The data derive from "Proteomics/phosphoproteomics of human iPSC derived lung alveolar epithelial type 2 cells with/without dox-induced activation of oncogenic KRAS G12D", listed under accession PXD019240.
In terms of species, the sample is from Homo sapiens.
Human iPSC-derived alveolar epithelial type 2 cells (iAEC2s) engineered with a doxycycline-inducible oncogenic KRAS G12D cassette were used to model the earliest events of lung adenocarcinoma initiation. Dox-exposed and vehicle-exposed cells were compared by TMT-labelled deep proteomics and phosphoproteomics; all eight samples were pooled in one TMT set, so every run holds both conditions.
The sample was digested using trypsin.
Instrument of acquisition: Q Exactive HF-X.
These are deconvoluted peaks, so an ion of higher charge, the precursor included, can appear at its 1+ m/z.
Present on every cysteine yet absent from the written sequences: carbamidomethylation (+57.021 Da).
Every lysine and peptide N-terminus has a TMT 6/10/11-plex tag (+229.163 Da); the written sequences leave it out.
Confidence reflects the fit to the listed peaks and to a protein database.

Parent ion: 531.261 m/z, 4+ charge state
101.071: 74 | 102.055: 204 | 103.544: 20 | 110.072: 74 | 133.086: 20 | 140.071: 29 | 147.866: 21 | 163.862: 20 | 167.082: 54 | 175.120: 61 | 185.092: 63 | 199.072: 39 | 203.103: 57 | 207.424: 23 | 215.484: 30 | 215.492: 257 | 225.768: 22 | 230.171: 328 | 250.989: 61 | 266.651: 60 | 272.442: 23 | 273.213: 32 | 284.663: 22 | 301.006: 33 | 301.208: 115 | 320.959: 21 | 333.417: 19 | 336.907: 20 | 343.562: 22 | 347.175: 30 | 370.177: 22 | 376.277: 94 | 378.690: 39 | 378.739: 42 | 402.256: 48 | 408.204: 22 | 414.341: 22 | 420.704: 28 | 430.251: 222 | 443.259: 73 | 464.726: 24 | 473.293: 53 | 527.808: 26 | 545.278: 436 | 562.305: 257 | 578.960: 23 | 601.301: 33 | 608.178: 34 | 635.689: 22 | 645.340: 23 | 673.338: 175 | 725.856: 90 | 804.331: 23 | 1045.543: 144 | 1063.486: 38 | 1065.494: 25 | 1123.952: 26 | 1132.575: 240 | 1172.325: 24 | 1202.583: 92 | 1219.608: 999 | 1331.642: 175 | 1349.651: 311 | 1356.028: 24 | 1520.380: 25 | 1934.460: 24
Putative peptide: AEDQTESSCESHRK (99%)
Formula: C79[13C]8H142N24[15N]2O33S
Monoisotopic mass: 2121.0162 Da
Share of listed intensity explained: 59%
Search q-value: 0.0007
From protein: Multiple myeloma tumor-associated protein 2 (MMTAG2, Q9BU76)
Position in protein: 171-184
Observed mass: 2121.015 Da
Order not shown by the fragments: T5-E6, S11-R13
Assigned peaks:
y8: 1219.61
b3: 545.28
cleaved tag: 230.17
y7: 1132.58
b2: 430.25
E immonium: 102.06
b4: 673.34
y6: 1045.54
b1: 301.21
y1: 376.28
y8-NH3: 1202.58
Q immonium: 101.07
H immonium: 110.07
y5(2+): 443.26
a2: 402.26
y4(2+): 378.74
y8-H2O(2+): 601.30
a1: 273.21
a4: 645.34